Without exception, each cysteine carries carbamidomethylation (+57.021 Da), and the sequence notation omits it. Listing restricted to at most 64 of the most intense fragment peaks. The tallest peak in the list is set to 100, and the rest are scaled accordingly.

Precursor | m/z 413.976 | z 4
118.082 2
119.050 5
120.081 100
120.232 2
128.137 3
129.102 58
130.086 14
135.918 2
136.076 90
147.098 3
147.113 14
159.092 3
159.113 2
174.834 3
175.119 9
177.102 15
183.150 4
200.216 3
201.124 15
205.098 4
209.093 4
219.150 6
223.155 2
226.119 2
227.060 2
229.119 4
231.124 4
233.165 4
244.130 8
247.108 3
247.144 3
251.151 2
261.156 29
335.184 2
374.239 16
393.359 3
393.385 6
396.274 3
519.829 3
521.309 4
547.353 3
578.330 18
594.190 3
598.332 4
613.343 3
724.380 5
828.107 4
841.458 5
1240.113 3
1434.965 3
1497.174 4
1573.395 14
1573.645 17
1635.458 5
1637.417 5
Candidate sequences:
#1 SKHIFVEYAGFLNK, probability 99%
Molecular formula: C79H117N19O20
Monoisotopic mass: 1651.8722 Da
Backbone bonds with an ion: 8 of 13
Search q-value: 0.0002
From protein: Small ribosomal subunit protein uS5 (G4VH46)
Position in protein: 243-256
Neutral mass: 1651.875 Da
Fragment annotation: 120.08 -> immonium F; 129.10 -> y1-H2O; 130.09 -> y1-NH3; 136.08 -> immonium Y; 147.11 -> y1; 177.10 -> b3(2+); 201.12 -> int. VE-CO; 205.10 -> int. GF; 219.15 -> int. FV-CO; 223.16 -> int. HI-CO; 229.12 -> int. VE; 244.13 -> y2-NH3; 247.14 -> int. FV; 251.15 -> int. HI; 261.16 -> y2; 335.18 -> b3-H2O; 374.24 -> y3; 521.31 -> y4; 578.33 -> y5; 613.34 -> b5; 841.46 -> b7

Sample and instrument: The sample was sourced from Schistosoma mansoni. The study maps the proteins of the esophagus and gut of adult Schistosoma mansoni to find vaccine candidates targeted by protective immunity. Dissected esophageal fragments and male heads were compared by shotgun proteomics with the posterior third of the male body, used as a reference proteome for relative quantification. Experimental condition: material: esophageal fragment; time: adult, 45 days after mouse infection. The protease here was trypsin.